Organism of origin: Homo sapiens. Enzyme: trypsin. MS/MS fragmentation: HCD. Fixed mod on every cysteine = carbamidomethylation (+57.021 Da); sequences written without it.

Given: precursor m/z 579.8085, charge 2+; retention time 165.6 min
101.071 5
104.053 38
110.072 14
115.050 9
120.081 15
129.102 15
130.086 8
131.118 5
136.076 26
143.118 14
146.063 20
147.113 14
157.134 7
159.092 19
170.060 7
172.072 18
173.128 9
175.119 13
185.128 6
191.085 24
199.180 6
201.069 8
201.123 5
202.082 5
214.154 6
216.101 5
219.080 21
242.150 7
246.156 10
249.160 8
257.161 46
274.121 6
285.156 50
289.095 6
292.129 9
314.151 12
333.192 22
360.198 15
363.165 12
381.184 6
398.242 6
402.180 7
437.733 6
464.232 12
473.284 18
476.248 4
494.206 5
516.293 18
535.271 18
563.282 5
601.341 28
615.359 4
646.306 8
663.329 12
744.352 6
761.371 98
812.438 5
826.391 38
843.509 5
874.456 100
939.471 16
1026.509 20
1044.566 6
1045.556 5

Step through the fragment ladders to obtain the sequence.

Precursor at m/z 579.8085 and 2+, hence neutral mass 1157.602 Da.

With water plus a proton (19.018) as the starting point, the y ladder from the C-terminus reads:
y1 175.119: +156.101 = R
y2 246.156: +71.037 = A
y3 360.198: +114.042 = N
y4 473.284: +113.086 = L/I
y5 601.341: +128.057 = Q
y6 761.371: +160.030 = C(+57.02)
y7 874.456: +113.085 = L/I
y9 1044.566: +170.110 = maybe A + V, or G + L/I; order not shown
Mass difference, last y ion to MH+: 114.04 = tentatively N, or G + G

In the b series, reading runs from the N-terminus and begins at a proton (1.007):
b? 115.050: +114.043 = tentatively N, or G + G
b? 172.072: +57.022 = G
b? 285.156: +113.084 = L/I
b? 398.242: +113.086 = L/I

Result: <gap 114.043>GLLCQLNAR, incomplete where a mass is shown. I and L are not distinguished.

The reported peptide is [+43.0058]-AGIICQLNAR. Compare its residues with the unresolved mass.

114.043 = [+43.0058]-A (calculated 114.043)
Whole peptide: calculated 1157.598 Da, measured 1157.602.

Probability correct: 99%
Peaks accounted for:
imm Q	101.071
b1	115.050
b2	172.072
y1	175.119
internal-QL-CO	214.154
internal-QL	242.150
y2	246.156
a3	257.161
internal-IC	274.121
b3	285.156
internal-CQ	289.095
y3	360.198
b4	398.242
internal-ICQ	402.180
y7++	437.733
y4	473.284
y5	601.341
y6-NH3	744.352
y6	761.371
y7	874.456
y9	1044.566